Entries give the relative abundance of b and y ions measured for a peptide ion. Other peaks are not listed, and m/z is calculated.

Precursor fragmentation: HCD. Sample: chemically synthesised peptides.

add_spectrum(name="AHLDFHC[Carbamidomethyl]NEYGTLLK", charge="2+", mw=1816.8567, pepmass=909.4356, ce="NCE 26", mzs=[209.103,260.197,322.187,531.350,584.283,644.264,672.775,723.299,805.388,836.383,1234.589,1381.657,1496.684,1609.768], intensities=[100.0,30.7,61.1,29.4,34.0,40.8,29.4,54.8,90.1,31.9,40.7,34.3,50.4,34.2], assignment=["b2","y2","b3","y5","b5","b10 2+","b11 2+","b12 2+","y13 2+","b14 2+","y10","y11","y12","y13"])

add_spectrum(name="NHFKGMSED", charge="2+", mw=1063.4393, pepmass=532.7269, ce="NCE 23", mzs=[134.045,252.109,263.087,350.119,358.171,399.178,401.687,466.208,475.705,527.273,538.181,584.294,666.276,715.334,802.366,813.345,931.409,950.404], intensities=[7.2,82.0,6.8,13.1,1.4,11.7,4.8,63.1,57.5,5.4,5.3,2.1,15.3,17.1,8.7,100.0,5.3,1.8], assignment=["y1","b2","y2","y3","b6 2+","b3","b7 2+","b8 2+","y8 2+","b4","y5","b5","y6","b6","b7","y7","b8","y8"])

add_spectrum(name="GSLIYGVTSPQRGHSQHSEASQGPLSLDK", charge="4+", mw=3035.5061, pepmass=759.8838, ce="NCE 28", mzs=[145.061,147.113,258.145,262.140,371.229,375.224,462.256,534.292,616.312,672.393,684.841,698.344,720.358,727.381,729.414,749.368,783.051,792.387,816.074,835.081,857.473,860.916,889.427,889.435,927.130,944.505,964.825,967.477,1015.542,1080.033,1123.549,1144.584,1174.073,1231.594,1231.616,1252.118,1368.675], intensities=[2.2,11.5,33.0,10.1,16.5,3.6,6.6,3.8,4.8,5.5,8.7,3.0,6.9,1.8,6.0,6.9,15.5,4.3,9.4,59.5,2.4,2.2,100.0,100.0,19.8,6.6,2.4,2.3,6.1,11.3,3.5,2.0,6.2,8.1,8.1,1.9,3.6], assignment=["b2","y1","b3","y2","b4","y3","y4","b5","y12 2+","y6","y13 2+","b20 3+","y20 3+","b14 2+","y7","y21 3+","y22 3+","y15 2+","y23 3+","y24 3+","y8","y16 2+","y17 2+","y25 3+","y26 3+","y9","y27 3+","y18 2+","y10","y20 2+","y21 2+","y11","y22 2+","b24 2+","y12","y24 2+","y13"])

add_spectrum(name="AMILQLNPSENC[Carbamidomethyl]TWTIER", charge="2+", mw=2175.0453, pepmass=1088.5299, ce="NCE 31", mzs=[175.119,203.085,304.162,316.169,417.246,429.253,518.293,557.312,670.396,696.814,704.373,753.836,784.439,805.420,965.451,1079.494,1208.536,1295.568,1392.621,1506.664,1619.748,1747.807], intensities=[11.7,32.3,10.2,52.7,7.8,24.1,16.0,21.1,17.2,10.3,7.2,3.0,5.4,5.5,6.4,15.7,4.6,9.7,100.0,38.3,13.3,2.8], assignment=["y1","b2","y2","b3","y3","b4","y4","b5","b6","y11 2+","y5","y12 2+","b7","y6","y7","y8","y9","y10","y11","y12","y13","y14"])

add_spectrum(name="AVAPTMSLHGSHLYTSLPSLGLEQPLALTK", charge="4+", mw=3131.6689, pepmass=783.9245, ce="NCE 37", mzs=[147.113,171.113,242.150,248.160,321.713,339.203,361.245,432.282,595.293,642.419,651.835,733.366,788.407,827.406,883.948,899.520,908.466,975.991,1069.625,1269.741], intensities=[40.6,99.1,40.6,34.2,8.2,12.5,22.0,22.7,16.1,100.0,10.4,30.9,9.7,9.4,7.6,29.9,12.8,10.4,16.3,9.5], assignment=["y1","b2","b3","y2","y6 2+","b4","y3","y4","b12 2+","y6","b13 2+","b14 2+","b23 3+","b16 2+","b17 2+","y8","b9","b19 2+","y10","y12"])

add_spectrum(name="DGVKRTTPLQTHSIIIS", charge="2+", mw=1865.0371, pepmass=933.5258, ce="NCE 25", mzs=[110.071,667.862,669.393,711.378,758.416,767.920,770.441,824.462,876.012,881.005,968.552,1096.611,1108.636,1197.659], intensities=[1.1,5.6,2.0,25.5,5.1,48.1,1.6,100.0,18.8,82.5,2.1,3.4,2.8,3.6], assignment=["immonium H","b12 2+","y6","b13 2+","b7","b14 2+","y7","b15 2+","y16 2+","b16 2+","b9","b10","y10","b11"])

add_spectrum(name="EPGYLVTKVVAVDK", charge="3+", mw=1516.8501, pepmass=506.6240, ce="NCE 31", mzs=[147.113,216.626,227.103,262.140,266.160,315.695,361.208,379.742,430.266,432.245,479.800,531.314,536.342,617.874,628.866,630.382,646.385,694.911,758.477,859.525,958.593,1071.677], intensities=[22.3,0.7,1.7,32.7,3.3,0.8,15.6,14.8,41.4,46.6,60.4,49.0,100.0,8.3,1.1,37.0,88.0,3.2,12.1,28.6,8.0,1.9], assignment=["y1","y4 2+","b2","y2","y5 2+","y6 2+","y3","y7 2+","y8 2+","y4","y9 2+","y5","y10 2+","y11 2+","b12 2+","y6","y12 2+","y13 2+","y7","y8","y9","y10"])

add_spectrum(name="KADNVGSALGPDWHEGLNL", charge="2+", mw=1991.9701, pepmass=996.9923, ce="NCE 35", mzs=[200.139,246.145,315.166,429.209,528.278,545.293,569.270,585.299,672.331,682.352,724.849,743.368,789.371,817.882,856.452,868.431,913.474,931.445,1080.511,1125.553,1137.532,1250.616,1311.633,1321.654,1408.686,1465.707], intensities=[22.0,21.7,91.2,30.3,66.6,8.5,18.2,18.3,17.4,100.0,25.3,34.0,21.1,27.3,47.1,57.9,21.7,10.0,22.4,46.2,48.2,9.7,16.9,11.6,8.0,11.2], assignment=["b2","y2","b3","b4","b5","y5","y10 2+","b6","b7","y6","b14 2+","b8","b15 2+","b16 2+","b9","y7","b10","b18 2+","y9","b12","y10","y11","b13","y12","y13","y14"])

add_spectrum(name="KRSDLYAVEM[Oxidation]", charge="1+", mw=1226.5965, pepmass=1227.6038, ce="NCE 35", mzs=[166.053,285.203,295.096,372.235,487.262,600.346,763.410,834.447,933.515,1062.558,1099.509], intensities=[1.7,15.4,1.5,6.7,100.0,16.2,12.0,14.5,13.9,60.0,1.3], assignment=["y1","b2","y2","b3","b4","b5","b6","b7","b8","b9","y9"])

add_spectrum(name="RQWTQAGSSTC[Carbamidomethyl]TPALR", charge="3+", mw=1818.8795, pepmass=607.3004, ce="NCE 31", mzs=[175.119,228.650,279.174,285.167,286.651,288.203,350.680,359.189,359.240,386.198,409.713,414.709,453.229,456.293,458.225,471.246,525.256,557.341,572.294,675.328,700.353,717.371,771.390,818.419,828.411,905.451,915.443,992.483,1002.475,1049.504,1103.523,1120.542], intensities=[30.5,13.9,2.4,9.3,5.2,4.2,7.7,7.2,6.7,19.2,4.8,12.7,6.3,100.0,4.9,22.8,4.4,64.1,27.7,2.4,70.9,85.4,32.7,45.8,43.7,26.5,30.2,17.2,8.0,22.4,7.1,10.2], assignment=["y1","y4 2+","y5 2+","b2","b4 2+","y2","b5 2+","y6 2+","y3","b6 2+","y7 2+","b7 2+","y8 2+","y4","b8 2+","b3","y10 2+","y5","b4","y13 2+","b5","y6","b6","y7","b7","y8","b8","y9","b9","y10","b10","y11"])

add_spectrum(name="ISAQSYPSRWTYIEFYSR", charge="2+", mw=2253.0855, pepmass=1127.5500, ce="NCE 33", mzs=[175.119,201.123,262.151,272.160,400.219,425.214,487.251,572.283,650.314,701.325,710.854,720.849,777.391,802.896,814.409,841.912,884.428,927.944,977.473,990.500,1027.492,1078.520,1264.600,1277.627,1440.691,1553.775,1682.817], intensities=[63.3,13.5,10.7,2.4,10.1,10.3,11.6,100.0,7.0,17.7,3.3,3.1,2.6,13.4,7.9,7.2,16.1,9.0,17.3,17.3,3.4,20.6,25.2,2.7,8.1,7.1,13.2], assignment=["y1","b2","y2","b3","b4","y3","b5","y4","b6","y5","y10 2+","b12 2+","b13 2+","y12 2+","y6","b14 2+","y13 2+","y14 2+","y7","b9","y16 2+","y8","y9","b11","b12","b13","b14"])

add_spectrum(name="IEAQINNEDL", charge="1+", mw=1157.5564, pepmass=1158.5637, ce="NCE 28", mzs=[243.134,314.171,442.230,555.314,604.257,669.357,717.341,912.442,916.437,1027.469], intensities=[35.3,17.8,100.0,45.4,13.8,18.8,26.9,21.6,14.5,12.3], assignment=["b2","b3","b4","b5","y5","b6","y6","b8","y8","b9"])

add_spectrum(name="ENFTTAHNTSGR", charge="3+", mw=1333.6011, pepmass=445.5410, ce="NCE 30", mzs=[175.119,232.140,244.093,319.172,336.165,371.683,420.220,422.207,472.731,534.263,546.265,603.286,671.322,742.359,843.407,944.454], intensities=[3.4,6.2,11.2,14.7,100.0,48.5,27.9,96.4,88.3,76.6,34.6,4.3,38.0,19.8,16.4,3.9], assignment=["y1","y2","b2","y3","y6 2+","y7 2+","y4","y8 2+","y9 2+","y5","y10 2+","y11 2+","y6","y7","y8","y9"])